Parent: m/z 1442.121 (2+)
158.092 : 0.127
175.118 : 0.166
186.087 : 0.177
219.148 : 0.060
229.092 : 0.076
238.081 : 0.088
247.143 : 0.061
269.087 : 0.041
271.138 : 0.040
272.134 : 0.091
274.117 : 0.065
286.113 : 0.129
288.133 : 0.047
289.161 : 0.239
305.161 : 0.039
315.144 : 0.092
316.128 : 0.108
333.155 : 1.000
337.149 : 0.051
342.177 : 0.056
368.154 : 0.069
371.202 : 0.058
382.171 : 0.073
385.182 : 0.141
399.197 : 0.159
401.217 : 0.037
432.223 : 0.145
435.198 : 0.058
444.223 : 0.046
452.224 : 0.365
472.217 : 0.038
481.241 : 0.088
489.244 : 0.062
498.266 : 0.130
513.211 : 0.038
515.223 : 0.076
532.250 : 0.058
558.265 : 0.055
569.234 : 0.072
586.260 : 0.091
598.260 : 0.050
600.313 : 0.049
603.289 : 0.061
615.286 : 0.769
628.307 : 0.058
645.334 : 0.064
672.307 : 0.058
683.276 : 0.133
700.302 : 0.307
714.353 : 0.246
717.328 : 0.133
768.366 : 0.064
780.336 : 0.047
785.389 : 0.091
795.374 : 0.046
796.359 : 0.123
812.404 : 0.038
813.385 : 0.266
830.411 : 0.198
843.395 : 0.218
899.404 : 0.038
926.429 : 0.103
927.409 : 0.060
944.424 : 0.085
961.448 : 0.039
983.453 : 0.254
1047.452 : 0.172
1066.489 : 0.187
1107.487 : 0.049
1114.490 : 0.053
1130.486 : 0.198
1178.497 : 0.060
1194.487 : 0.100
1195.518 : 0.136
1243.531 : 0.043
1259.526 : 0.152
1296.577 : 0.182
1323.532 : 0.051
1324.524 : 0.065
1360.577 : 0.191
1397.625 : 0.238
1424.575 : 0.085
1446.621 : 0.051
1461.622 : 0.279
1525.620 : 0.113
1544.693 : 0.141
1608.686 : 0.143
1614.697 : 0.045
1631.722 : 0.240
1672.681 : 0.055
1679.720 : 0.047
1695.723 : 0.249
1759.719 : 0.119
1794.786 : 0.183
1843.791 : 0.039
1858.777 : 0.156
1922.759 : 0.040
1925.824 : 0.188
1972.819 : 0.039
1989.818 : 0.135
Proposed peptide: NAFVGNNIMYSFTTEM(ox)GM(ox)EVYYNR - 99%
Mods: oxidation on M16 and oxidation on M18
Molecular formula: C126H183N31O41S3
Matched intensity: 69%
Backbone bonds with an ion: 21 of 23
Measured neutral mass: 2882.227 Da
Order taken from the database: N1-A2, G17-M18
Peak annotations: 333.155 = b3, 615.286 = y4, 452.224 = y3, 700.302 = b7-17, 1461.622 = y12-64, 813.385 = b8-17, 983.453 = y8-64, 1695.723 = y14-64, 714.353 = y5, 289.161 = y2, 843.395 = y6, 830.411 = b8, 1130.486 = y9-64, 1360.577 = y11-64, 186.087 = b2, 1047.452 = y8, 175.118 = y1, 399.197 = GNNI internal, 1858.777 = y15-64, 1259.526 = y10-64, 432.223 = b4, 1608.686 = y13-64, 385.182 = VGNN internal, 1989.818 = y16-64, 717.328 = b7, 286.113 = GNN internal, 158.092 = a2, 1759.719 = y14, 1525.620 = y12, 316.128 = b3-17, 926.429 = y7-64, 1194.487 = y9, 315.144 = b3-18, 272.134 = y2-17, 586.260 = b6-17, 944.424 = b9-17, 1424.575 = y11, 229.092 = NN internal, 1324.524 = y10 M+1, 489.244 = b5, 247.143 = FV internal, 603.289 = b6, 219.148 = FV-28 internal, 435.198 = y3-17, 342.177 = NNI internal, 1672.681 = y13, 1323.532 = y10, 598.260 = y4-17, 1107.487 = b10-17, 271.138 = VGN internal, 961.448 = b9, 305.161 = a3, 472.217 = b5-17, 812.404 = b8-18

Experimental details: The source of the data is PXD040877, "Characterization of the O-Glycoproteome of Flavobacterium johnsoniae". Organism: Flavobacterium johnsoniae UW101. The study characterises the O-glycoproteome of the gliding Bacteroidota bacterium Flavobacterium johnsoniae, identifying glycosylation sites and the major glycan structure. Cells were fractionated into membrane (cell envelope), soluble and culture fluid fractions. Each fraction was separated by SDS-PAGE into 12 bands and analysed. Recorded for this sample: strain: UW101; extract: SDS-PAGE gel bands, trypsin digest. The digest was prepared with trypsin. MS instrument: Orbitrap Fusion Lumos.